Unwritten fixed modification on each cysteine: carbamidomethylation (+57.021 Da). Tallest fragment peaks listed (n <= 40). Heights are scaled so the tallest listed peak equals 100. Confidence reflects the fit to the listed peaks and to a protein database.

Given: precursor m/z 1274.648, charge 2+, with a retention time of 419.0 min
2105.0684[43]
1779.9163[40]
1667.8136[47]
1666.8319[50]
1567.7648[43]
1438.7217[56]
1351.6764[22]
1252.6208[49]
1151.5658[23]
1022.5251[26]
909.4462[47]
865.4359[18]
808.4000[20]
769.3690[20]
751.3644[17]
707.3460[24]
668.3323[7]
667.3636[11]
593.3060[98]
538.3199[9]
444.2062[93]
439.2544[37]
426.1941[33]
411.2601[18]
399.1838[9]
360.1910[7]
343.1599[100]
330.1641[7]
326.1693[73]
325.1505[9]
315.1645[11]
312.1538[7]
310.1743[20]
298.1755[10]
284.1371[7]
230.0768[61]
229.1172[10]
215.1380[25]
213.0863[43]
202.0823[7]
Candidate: NDLTPDIIVESVTEITTNPWYK
Reliability: 0.99
Mods: none
Molecular formula: C115H178N26O39
Calculated monoisotopic mass: 2547.2744 Da
Backbone bonds with an ion: 16 of 21
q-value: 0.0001
Order not fixed by the main ion series: N1-D2, P5-I7, P19-W20, Y21-K22
Ions assigned: 343.1599 is b(3); 593.3060 is y(4); 444.2062 is b(4); 326.1693 is internal-PDI; 230.0768 is b(2); 1438.7217 is y(12); 1666.8319 is y(14); 1252.6208 is y(10); 909.4462 is y(7); 1567.7648 is y(13); 213.0863 is internal-PD; 2105.0684 is y(18); 1779.9163 is y(15); 439.2544 is internal-PDII; 426.1941 is b(4)-H2O; 1022.5251 is y(8); 215.1380 is internal-LT; 707.3460 is y(5); 1151.5658 is y(9); 1351.6764 is y(11); 808.4000 is y(6); 310.1743 is y(2); 769.3690 is b(7); 865.4359 is b(8)-NH3; 751.3644 is b(7)-H2O; 667.3636 is internal-PDIIVE; 315.1645 is a(3); 229.1172 is internal-DL; 325.1505 is b(3)-H2O; 538.3199 is internal-PDIIV; 202.0823 is a(2); 330.1641 is internal-DLT; 284.1371 is internal-PW; 312.1538 is internal-DLT-H2O

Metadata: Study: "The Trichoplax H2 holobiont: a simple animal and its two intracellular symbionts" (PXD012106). This sample is of Trichoplax sp. H2 origin. Sample conditions: material: whole animals. Proteins were digested with trypsin. Acquired on Q Exactive with HCD.